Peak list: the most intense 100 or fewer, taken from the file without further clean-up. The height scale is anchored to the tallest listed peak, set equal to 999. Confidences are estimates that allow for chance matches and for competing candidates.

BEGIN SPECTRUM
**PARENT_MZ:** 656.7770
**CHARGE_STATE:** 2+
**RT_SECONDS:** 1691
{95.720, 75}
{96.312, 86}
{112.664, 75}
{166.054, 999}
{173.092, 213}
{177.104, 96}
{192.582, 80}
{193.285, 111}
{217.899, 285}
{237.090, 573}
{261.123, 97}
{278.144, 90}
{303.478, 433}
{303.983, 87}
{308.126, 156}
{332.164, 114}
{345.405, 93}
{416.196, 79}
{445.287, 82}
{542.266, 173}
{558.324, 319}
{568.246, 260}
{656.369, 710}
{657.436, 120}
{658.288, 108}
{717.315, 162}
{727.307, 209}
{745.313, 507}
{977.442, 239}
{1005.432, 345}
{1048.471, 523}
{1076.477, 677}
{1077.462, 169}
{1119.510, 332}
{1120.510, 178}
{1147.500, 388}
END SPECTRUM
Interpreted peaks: y(1) = 166.054, y(2) = 237.090, y(3) = 308.126, y(5) = 568.246, b(7) = 745.313, b(9) = 1005.432, b(10) = 1076.477, b(11) = 1147.500, y(2)-CH4SO = 173.092, b(7)-H2O = 727.307, a(7) = 717.315, a(10) = 1048.471, a(11) = 1119.510, internal PY = 261.123, internal PYA = 332.164, a(11) 13C = 1120.510
Best hit: ADRDEASPYAAM(+15.99)
Confidence in the match: 0.80
Neutral mass: 1311.539 Da

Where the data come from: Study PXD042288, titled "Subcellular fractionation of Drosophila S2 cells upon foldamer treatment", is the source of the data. Sample from Drosophila melanogaster. Recorded for this sample: material: cultured cells; medium: Schneider's Drosophila medium; time: 48 h. The peptides come from proteins digested with trypsin. Acquired on Q Exactive HF with HCD.